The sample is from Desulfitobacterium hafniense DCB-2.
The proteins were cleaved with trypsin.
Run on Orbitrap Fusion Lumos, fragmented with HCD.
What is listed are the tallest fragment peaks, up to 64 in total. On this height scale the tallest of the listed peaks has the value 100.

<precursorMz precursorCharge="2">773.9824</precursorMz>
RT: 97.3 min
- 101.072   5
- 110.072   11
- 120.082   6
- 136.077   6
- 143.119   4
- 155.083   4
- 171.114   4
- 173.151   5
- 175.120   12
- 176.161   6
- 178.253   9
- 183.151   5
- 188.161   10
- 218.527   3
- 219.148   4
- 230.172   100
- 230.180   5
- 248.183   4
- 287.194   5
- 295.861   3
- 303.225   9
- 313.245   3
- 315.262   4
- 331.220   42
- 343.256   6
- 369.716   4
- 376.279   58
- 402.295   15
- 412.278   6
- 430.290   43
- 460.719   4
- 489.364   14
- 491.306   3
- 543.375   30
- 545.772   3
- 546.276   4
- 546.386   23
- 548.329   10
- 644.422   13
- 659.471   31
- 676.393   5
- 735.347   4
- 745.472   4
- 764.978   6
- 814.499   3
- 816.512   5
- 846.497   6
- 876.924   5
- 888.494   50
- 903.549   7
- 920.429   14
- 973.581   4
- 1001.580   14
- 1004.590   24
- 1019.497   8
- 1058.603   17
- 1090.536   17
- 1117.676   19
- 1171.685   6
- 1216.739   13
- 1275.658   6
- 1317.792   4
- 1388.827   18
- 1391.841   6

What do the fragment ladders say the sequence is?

The precursor, m/z 773.9824 with charge state 2+, has neutral mass 1545.950 Da.

y series (read from the C-terminus; start 19.018, water plus a proton):
y1 376.279: +357.261 = K(+229.16)
y2 489.364: +113.085 = L/I
y3 546.386: +57.022 = G
y4 659.471: +113.085 = L/I
y6 903.549: +244.078 = a gap, perhaps D + E, or M(+15.99) + P
y7 1004.590: +101.041 = T
y8 1117.676: +113.086 = L/I
y9 1216.739: +99.063 = V
Spacing between the final y ion and MH+: 330.22 = T with the terminal +229.16

b series, read from the N-terminus, starting from a proton (1.007):
b1 331.220: +330.213 = T with the terminal +229.16
b2 430.290: +99.070 = V
b3 543.375: +113.085 = L/I
b4 644.422: +101.047 = T
b6 888.494: +244.072 = a gap, perhaps D + E, or M(+15.99) + P
b7 1001.580: +113.086 = L/I
b8 1058.603: +57.023 = G
b9 1171.685: +113.082 = L/I
Interval from the last b ion to the full peptide (MH+ less H2O): 357.26 = K(+229.16)

Together the steps give [TMT6plex]-TVLT[gap 244.072]LGLK[TMT6plex], with each open stretch written as its mass. L = Leu or Ile.

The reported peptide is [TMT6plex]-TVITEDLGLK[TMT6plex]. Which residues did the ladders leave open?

244.072: ED, 244.070 by calculation
The whole peptide comes to 1545.938 Da, against 1545.950 measured.

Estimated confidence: 0.99
Fragment annotation: 143.119 LG-CO internal | 171.114 LG internal | 230.172 whole tag | 303.225 a1 | 331.220 b1 | 376.279 y1 | 402.295 a2 | 412.278 b2-H2O | 430.290 b2 | 489.364 y2 | 543.375 b3 | 546.386 y3 | 644.422 b4 | 659.471 y4 | 764.978 p-H2O++ | 888.494 b6 | 903.549 y6 | 973.581 a7 | 1001.580 b7 | 1004.590 y7 | 1058.603 b8 | 1117.676 y8 | 1171.685 b9 | 1216.739 y9